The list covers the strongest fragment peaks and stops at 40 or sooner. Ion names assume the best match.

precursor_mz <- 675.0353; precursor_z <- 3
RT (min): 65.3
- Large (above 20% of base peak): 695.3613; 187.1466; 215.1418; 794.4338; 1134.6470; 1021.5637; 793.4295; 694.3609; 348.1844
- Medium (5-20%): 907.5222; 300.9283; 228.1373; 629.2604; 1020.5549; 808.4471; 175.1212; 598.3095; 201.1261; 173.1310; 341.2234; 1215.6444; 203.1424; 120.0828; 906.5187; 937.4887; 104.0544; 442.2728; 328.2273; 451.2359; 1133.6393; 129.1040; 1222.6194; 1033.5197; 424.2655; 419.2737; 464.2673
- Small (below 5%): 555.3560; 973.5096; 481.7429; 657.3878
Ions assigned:
mz,ion
175.1212,y1 +R
451.2359,y3 +FE
598.3095,y4 +F
695.3613,y5 +P
348.1844,y5 2+
808.4471,y6 +L
937.4887,y7 +E
1222.6194,y10 +DGL
201.1261,b2 +LS
973.5096,b9
1215.6444,b11 +LE
173.1310,a2
104.0544,immonium M
120.0828,immonium F
Candidates, best first:
* LSMLDKIDGLELPFFER: very high, 99%
PTMs: none
Matched intensity: 33%
Backbone bonds with an ion: 9 of 16
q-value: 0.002
From protein: Fe-S cluster assembly protein SufD (sufD, A0A5F0MEG0)
Location: 31-47
Precursor neutral mass: 2022.084 Da
Probable second peptide in the scan: TILNLVTEAFAR/2 at m/z 674.40, with b2 215.1418, b3 328.2273, b4 442.2728, y4 464.2673, b5 555.3560, y6 694.3609, y7 793.4295, y8 906.5187, y9 1020.5549, y10 1133.6393

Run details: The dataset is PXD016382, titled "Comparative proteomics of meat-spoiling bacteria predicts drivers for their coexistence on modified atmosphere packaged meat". Cleavage enzyme: trypsin. Instrument used: Q Exactive HF-X. Fragmentation used: HCD.